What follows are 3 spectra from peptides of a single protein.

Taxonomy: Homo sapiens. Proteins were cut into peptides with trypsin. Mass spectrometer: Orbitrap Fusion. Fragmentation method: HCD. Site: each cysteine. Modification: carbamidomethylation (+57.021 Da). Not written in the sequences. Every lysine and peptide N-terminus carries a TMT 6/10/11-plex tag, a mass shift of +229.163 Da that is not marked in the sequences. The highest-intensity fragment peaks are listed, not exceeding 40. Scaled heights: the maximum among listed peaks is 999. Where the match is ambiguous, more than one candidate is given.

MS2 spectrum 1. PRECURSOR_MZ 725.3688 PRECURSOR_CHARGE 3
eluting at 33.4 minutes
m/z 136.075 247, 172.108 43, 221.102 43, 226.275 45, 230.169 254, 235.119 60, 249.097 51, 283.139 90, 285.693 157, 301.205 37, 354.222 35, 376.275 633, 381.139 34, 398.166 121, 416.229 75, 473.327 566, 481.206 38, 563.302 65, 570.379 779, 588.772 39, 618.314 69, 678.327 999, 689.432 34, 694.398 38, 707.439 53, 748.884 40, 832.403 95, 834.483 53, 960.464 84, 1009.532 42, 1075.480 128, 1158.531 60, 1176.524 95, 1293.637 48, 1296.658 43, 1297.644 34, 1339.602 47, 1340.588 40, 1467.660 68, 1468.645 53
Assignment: GEFDPGQDTYQHPPK
How sure: firm, 99%
Matched peaks: [(136.08, "imm(Y)"), (230.17, "tag ion"), (235.12, "internal HP"), (283.14, "internal PGQ"), (285.69, "y3^2+"), (354.22, "y4^2+"), (376.28, "y1"), (398.17, "internal DPGQ"), (416.23, "b2"), (473.33, "y2"), (563.30, "b3"), (570.38, "y3"), (678.33, "b4"), (689.43, "y4-H2O"), (707.44, "y4"), (748.88, "y11^2+"), (832.40, "b6"), (960.46, "b7"), (1075.48, "b8"), (1158.53, "b9-H2O"), (1176.52, "b9"), (1339.60, "b10"), (1467.66, "b11")]

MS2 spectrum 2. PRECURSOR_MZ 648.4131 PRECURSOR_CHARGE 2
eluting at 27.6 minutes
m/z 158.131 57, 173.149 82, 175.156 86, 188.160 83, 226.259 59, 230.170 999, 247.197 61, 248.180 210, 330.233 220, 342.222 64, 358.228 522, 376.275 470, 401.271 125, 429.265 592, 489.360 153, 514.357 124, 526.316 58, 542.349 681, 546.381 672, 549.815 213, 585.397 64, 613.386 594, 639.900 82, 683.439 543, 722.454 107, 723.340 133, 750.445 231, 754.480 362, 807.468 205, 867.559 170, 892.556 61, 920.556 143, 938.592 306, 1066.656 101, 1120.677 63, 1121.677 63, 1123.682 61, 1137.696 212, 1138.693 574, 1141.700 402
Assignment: QALAHGLK
How sure: firm, 99%
Matched peaks: [(230.17, "tag ion"), (330.23, "a1"), (342.22, "y4^2+"), (358.23, "b1"), (376.28, "y1"), (401.27, "a2"), (429.27, "b2"), (489.36, "y2"), (514.36, "a3"), (542.35, "b3"), (546.38, "y3"), (613.39, "b4"), (639.90, "parent-NH3^2+"), (683.44, "y4"), (722.45, "a5"), (750.45, "b5"), (754.48, "y5"), (807.47, "b6"), (867.56, "y6"), (892.56, "a7"), (920.56, "b7"), (938.59, "y7")]

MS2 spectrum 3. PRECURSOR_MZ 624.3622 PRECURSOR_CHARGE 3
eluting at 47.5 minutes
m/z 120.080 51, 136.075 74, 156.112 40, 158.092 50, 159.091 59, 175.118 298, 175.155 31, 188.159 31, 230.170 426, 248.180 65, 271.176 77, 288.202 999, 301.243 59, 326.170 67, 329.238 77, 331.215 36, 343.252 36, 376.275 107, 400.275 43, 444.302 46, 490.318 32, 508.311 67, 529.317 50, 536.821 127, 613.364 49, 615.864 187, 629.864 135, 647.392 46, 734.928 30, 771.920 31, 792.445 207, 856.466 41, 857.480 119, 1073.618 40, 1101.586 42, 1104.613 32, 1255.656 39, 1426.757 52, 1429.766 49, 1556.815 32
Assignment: VAEKEGWPLDIR
How sure: firm, 99%
Matched peaks: [(158.09, "y1-NH3"), (159.09, "imm(W)"), (175.12, "y1"), (230.17, "tag ion"), (271.18, "y2-NH3"), (288.20, "y2"), (301.24, "a1"), (326.17, "internal PLD"), (329.24, "b1"), (400.28, "b2"), (508.31, "b5^2+"), (529.32, "b3"), (536.82, "b6^2+"), (613.36, "y5"), (629.86, "b7^2+"), (734.93, "b9^2+"), (771.92, "y11^2+"), (792.45, "b10^2+"), (856.47, "y7")]

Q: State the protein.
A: Aconitate hydratase, mitochondrial (ACO2, Q99798).

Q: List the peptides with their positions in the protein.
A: VAEKEGWPLDIR (367-378), QALAHGLK (402-409), GEFDPGQDTYQHPPK (535-549).

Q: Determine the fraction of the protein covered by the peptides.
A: Covered: 35 of 780 residues = 4%.